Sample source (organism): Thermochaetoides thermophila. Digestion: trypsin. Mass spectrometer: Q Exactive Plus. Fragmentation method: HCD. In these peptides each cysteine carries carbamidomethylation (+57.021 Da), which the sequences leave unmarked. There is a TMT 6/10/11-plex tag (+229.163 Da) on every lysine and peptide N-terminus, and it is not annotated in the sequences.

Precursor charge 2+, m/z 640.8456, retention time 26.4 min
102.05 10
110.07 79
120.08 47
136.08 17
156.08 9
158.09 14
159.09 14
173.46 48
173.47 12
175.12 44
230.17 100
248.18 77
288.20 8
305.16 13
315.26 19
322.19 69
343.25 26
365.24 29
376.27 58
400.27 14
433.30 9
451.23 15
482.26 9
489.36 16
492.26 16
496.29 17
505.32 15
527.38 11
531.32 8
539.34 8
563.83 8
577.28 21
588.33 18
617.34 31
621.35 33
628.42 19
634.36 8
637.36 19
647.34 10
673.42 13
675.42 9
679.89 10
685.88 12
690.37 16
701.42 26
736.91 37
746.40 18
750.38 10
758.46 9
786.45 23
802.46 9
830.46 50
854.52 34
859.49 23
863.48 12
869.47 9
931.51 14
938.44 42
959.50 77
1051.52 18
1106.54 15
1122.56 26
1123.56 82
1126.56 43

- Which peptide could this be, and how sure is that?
  LGMGIEEFR
P(correct): 99%

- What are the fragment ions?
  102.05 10 imm E
110.07 79 n/a
120.08 47 imm F
136.08 17 n/a
156.08 9 n/a
158.09 14 y_1-NH3
159.09 14 n/a
173.46 48 n/a
173.47 12 n/a
175.12 44 y_1
230.17 100 tag ion
248.18 77 n/a
288.20 8 n/a
305.16 13 y_2-NH3
315.26 19 a_1
322.19 69 y_2
343.25 26 b_1
365.24 29 n/a
376.27 58 n/a
400.27 14 b_2
433.30 9 n/a
451.23 15 y_3
482.26 9 n/a
489.36 16 n/a
492.26 16 n/a
496.29 17 n/a
505.32 15 n/a
527.38 11 n/a
531.32 8 b_3
539.34 8 n/a
563.83 8 n/a
577.28 21 n/a
588.33 18 b_4
617.34 31 n/a
621.35 33 n/a
628.42 19 n/a
634.36 8 n/a
637.36 19 n/a
647.34 10 n/a
673.42 13 a_5
675.42 9 n/a
679.89 10 n/a
685.88 12 n/a
690.37 16 n/a
701.42 26 b_5
736.91 37 n/a
746.40 18 n/a
750.38 10 y_6
758.46 9 n/a
786.45 23 n/a
802.46 9 a_6
830.46 50 b_6
854.52 34 n/a
859.49 23 n/a
863.48 12 n/a
869.47 9 n/a
931.51 14 a_7
938.44 42 y_8
959.50 77 b_7
1051.52 18 n/a
1106.54 15 n/a
1122.56 26 n/a
1123.56 82 n/a
1126.56 43 n/a